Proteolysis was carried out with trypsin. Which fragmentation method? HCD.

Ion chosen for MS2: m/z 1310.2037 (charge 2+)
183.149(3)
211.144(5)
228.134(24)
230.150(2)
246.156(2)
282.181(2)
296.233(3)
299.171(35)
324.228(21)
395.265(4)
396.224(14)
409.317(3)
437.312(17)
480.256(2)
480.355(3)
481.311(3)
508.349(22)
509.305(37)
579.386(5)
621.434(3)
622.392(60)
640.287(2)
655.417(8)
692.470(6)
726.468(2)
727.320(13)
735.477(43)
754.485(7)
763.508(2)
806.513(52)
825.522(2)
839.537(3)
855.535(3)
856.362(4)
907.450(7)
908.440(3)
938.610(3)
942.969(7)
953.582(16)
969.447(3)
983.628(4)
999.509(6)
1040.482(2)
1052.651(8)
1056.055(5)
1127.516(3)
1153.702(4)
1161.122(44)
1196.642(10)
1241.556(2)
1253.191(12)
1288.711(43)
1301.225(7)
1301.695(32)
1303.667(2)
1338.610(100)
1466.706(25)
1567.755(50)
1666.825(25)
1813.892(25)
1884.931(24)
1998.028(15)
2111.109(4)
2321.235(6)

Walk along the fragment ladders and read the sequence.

For precursor m/z 1310.2037 and charge 2+: neutral mass 2618.393 Da.

y fragments, read from the C-terminus, starting with one water and one proton (19.018):
y2 246.156: +227.138 = possibly A + R, or L/I + N, or Q + V
y4 480.256: +234.100 = possibly A + Y, or F + S, or H + P
y5 640.287: +160.031 = C(+57.02)
y6 727.320: +87.033 = S
y7 856.362: +129.042 = E
y8 969.447: +113.085 = L/I
y9 1040.482: +71.035 = A
y10 1127.516: +87.034 = S
y11 1241.556: +114.040 = N
y12 1338.610: +97.054 = P
y13 1466.706: +128.096 = K
y14 1567.755: +101.049 = T
y15 1666.825: +99.070 = V
y16 1813.892: +147.067 = F
y17 1884.931: +71.039 = A
y18 1998.028: +113.097 = L/I
y19 2111.109: +113.081 = L/I
y21 2321.235: +210.126 = possibly L/I + P
The last y ion falls 298.17 short of MH+, which corresponds to a gap, left open

b series, read from the N-terminus, beginning at a proton (1.007):
b2 228.134: +227.127 = possibly A + R, or L/I + N, or Q + V
b3 299.171: +71.037 = A
b4 396.224: +97.053 = P
b5 509.305: +113.081 = L/I
b6 622.392: +113.087 = L/I
b7 735.477: +113.085 = L/I
b8 806.513: +71.036 = A
b9 953.582: +147.069 = F
b10 1052.651: +99.069 = V
b11 1153.702: +101.051 = T

Together the steps give {227.127}APLLLAFVTKPNSALESC(cam){234.100}{227.138}, with each open stretch written as its mass. L = Leu or Ile.

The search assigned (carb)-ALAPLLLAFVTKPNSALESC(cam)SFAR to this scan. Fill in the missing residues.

(carb)-AL weighs 227.127, for the gap of 227.127.
SF weighs 234.100, for the gap of 234.100.
AR weighs 227.138, for the gap of 227.138.
Total: 2618.389 Da calculated, 2618.393 Da from the precursor.

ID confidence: secure
Peak identities:
246.16,y2
480.26,y4
640.29,y5
727.32,y6
856.36,y7
969.45,y8
1040.48,y9
1127.52,y10
1241.56,y11
1338.61,y12
1466.71,y13
1567.76,y14
1666.83,y15
1813.89,y16
907.45,y16²⁺
1884.93,y17
942.97,y17²⁺
1998.03,y18
999.51,y18²⁺
2111.11,y19
1056.06,y19²⁺
2321.24,y21
1161.12,y21²⁺
1196.64,y22²⁺
1253.19,y23²⁺
228.13,b2
299.17,b3
396.22,b4
509.31,b5
622.39,b6
735.48,b7
806.51,b8
953.58,b9
1052.65,b10
1153.70,b11
481.31,a5
1301.70,p-NH3²⁺
183.15,internal PL-CO
211.14,internal PL
230.15,internal TK
282.18,internal LAP
324.23,internal PLL
395.27,internal LAPL
437.31,internal PLLL
508.35,internal PLLLA
655.42,internal PLLLAF